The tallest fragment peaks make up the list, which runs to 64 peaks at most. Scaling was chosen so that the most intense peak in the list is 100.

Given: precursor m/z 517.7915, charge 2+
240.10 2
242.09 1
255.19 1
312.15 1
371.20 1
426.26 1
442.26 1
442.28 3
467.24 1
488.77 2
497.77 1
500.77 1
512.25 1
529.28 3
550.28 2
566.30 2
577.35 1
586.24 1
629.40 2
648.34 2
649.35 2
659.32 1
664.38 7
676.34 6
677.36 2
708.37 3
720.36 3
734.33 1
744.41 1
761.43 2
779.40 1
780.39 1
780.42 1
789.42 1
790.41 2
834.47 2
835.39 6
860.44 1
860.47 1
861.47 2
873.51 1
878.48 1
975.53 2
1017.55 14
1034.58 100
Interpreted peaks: b3 371.20 | b5-NH3 512.25 | b5 529.28 | y5 577.35 | b6-NH3 659.32 | y6 664.38 | b6 676.34 | a7 761.43 | y7 779.40 | b7 789.42 | b8 860.47 | y8 878.48 | p 1034.58
Likeliest peptide: RVDSAFLAR
P(correct): 0.90
Alternatives: -
Formula: C45H75N15O13
Monoisotopic mass: 1033.5669 Da
Error: +1.5 ppm
Bond coverage: 8 of 8
Source protein: Uronate isomerase (uxaC, B8H5V4)
Protein's organism: Caulobacter vibrioides
Residues whose order the peaks leave open: none

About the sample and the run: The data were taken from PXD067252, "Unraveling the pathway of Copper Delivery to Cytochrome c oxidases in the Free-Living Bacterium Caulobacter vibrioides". Origin (species): Caulobacter vibrioides NA1000. Experimental condition: strain: NA1000; material: whole cells. Peptides were produced with trypsin as the protease. Spectra were acquired on timsTOF Pro.